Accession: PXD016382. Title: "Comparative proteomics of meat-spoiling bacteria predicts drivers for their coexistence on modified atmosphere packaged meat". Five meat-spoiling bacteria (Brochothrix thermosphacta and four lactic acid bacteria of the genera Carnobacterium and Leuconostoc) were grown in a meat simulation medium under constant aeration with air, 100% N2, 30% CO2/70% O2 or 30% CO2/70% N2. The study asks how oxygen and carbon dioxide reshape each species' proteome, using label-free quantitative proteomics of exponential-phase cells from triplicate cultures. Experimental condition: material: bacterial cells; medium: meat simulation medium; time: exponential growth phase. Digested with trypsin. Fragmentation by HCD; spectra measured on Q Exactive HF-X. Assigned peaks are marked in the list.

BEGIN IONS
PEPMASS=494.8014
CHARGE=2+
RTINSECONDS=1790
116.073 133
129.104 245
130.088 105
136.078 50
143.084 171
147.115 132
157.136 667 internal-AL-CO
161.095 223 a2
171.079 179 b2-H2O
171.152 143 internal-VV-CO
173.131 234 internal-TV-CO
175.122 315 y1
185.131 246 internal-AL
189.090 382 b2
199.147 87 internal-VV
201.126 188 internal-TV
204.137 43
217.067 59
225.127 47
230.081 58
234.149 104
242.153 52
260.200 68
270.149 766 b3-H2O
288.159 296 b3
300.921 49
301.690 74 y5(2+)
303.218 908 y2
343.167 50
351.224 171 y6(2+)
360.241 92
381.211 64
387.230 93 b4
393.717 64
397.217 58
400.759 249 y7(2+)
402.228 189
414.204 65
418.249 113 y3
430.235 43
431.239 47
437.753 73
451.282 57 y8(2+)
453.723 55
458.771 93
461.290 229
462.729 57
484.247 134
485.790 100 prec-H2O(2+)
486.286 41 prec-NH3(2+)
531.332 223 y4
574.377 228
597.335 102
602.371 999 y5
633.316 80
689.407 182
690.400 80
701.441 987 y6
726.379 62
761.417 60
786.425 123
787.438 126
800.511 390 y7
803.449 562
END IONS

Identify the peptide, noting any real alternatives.
STVVALDKR
P(correct): 0.99
Probable co-eluting peptide: M[Oxidation]NELSYSK (2+), giving y1 147.115, y2 234.149, y3 397.217, y4 484.247, y5 597.335, y6 726.379